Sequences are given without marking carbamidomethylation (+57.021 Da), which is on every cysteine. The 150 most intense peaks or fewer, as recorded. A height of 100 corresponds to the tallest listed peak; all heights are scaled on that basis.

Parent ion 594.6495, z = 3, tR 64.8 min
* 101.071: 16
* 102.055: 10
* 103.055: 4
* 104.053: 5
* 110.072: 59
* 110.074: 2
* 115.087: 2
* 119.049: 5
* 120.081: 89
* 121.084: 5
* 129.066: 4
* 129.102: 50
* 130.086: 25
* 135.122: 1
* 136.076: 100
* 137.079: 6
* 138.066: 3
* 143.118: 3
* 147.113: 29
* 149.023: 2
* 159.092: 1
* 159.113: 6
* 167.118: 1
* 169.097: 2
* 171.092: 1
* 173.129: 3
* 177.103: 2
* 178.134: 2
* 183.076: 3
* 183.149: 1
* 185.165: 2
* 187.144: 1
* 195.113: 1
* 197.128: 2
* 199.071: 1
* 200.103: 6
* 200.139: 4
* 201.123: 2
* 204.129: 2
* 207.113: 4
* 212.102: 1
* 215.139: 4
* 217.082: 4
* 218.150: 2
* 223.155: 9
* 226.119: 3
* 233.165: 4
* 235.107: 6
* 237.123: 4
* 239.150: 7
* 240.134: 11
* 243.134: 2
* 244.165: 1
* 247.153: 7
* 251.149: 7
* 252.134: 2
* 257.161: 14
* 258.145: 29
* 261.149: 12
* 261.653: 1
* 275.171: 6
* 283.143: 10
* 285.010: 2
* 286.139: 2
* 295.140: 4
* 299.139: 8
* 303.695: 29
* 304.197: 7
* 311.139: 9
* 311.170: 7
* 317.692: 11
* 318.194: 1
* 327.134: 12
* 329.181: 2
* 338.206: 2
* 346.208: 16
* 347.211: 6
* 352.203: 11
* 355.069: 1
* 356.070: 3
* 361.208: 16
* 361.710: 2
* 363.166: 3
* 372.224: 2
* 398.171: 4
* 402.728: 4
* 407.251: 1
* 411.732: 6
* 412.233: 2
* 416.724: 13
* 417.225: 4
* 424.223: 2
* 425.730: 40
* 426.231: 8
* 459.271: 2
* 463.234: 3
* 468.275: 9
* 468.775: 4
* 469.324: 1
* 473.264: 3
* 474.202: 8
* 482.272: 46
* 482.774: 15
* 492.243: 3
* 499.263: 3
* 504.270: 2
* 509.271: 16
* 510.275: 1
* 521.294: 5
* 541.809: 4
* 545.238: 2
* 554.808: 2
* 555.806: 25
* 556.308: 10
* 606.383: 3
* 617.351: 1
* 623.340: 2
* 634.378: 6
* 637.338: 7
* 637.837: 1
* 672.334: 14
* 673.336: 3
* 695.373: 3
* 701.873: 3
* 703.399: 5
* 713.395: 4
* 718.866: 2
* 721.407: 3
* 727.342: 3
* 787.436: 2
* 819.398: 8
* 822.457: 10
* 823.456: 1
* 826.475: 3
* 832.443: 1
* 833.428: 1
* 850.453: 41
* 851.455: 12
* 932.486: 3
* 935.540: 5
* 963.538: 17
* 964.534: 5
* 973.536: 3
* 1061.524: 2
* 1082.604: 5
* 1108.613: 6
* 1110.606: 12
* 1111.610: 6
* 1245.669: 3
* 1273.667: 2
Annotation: {"147.113": "y1", "275.171": "y2", "346.208": "y3", "509.271": "y4", "672.334": "y5", "819.398": "y6", "932.486": "y7", "1061.524": "y8", "251.149": "b2", "407.251": "b3", "204.129": "b3^2+", "521.294": "b4", "261.149": "b4^2+", "634.378": "b5", "317.692": "b5^2+", "721.407": "b6", "361.208": "b6^2+", "850.453": "b7", "425.730": "b7^2+", "963.538": "b8", "482.272": "b8^2+", "1110.606": "b9", "555.806": "b9^2+", "1273.667": "b10", "637.338": "b10^2+", "718.866": "b11^2+", "129.102": "y1-H2O", "130.086": "y1-NH3", "257.161": "y2-H2O", "258.145": "y2-NH3", "329.181": "y3-NH3", "492.243": "y4-NH3", "504.270": "b4-NH3", "617.351": "b5-NH3", "703.399": "b6-H2O", "352.203": "b6-H2O^2+", "832.443": "b7-H2O", "833.428": "b7-NH3", "416.724": "b7-H2O^2+", "473.264": "b8-H2O^2+", "223.155": "a2", "606.383": "a5", "822.457": "a7", "935.540": "a8", "1082.604": "a9", "1245.669": "a10", "173.129": "int. IS-CO", "199.071": "int. SE-H2O", "200.103": "int. AQ", "201.123": "int. IS", "207.113": "int. YA-CO", "215.139": "int. EL-CO", "217.082": "int. SE", "235.107": "int. YA", "243.134": "int. EL", "283.143": "int. FY-CO", "299.139": "int. YY-CO", "311.139": "int. FY", "327.134": "int. YY", "363.166": "int. YAQ", "398.171": "int. YYA", "424.223": "int. LFY", "474.202": "int. FYY", "545.238": "int. FYYA", "101.071": "Imm-Q", "102.055": "Imm-E", "110.072": "Imm-H", "120.081": "Imm-F", "136.076": "Imm-Y", "121.084": "Imm-F isotope", "137.079": "Imm-Y isotope", "261.653": "b4^2+ isotope", "318.194": "b5^2+ isotope", "347.211": "y3 isotope", "361.710": "b6^2+ isotope", "417.225": "b7-H2O^2+ isotope", "426.231": "b7^2+ isotope", "482.774": "b8^2+ isotope", "510.275": "y4 isotope", "556.308": "b9^2+ isotope", "637.837": "b10^2+ isotope", "673.336": "y5 isotope", "823.456": "a7 isotope", "851.455": "b7 isotope", "964.534": "b8 isotope", "1111.610": "b9 isotope"}
Sequences that fit:
1) HLRNISELFYYAQK (0.99)
Calculated monoisotopic mass: 1780.9261 Da; Precursor error: +0.3 ppm; Explained intensity: 81%; Neutral mass: 1780.927 Da; Order not shown by the fragments: H1-L2

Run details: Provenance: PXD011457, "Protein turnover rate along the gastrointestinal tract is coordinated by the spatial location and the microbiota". The sample was sourced from Mus musculus. Experimental condition: fraction: SAX fraction pH 3. The peptides come from proteins digested with trypsin. Fragmentation type: HCD.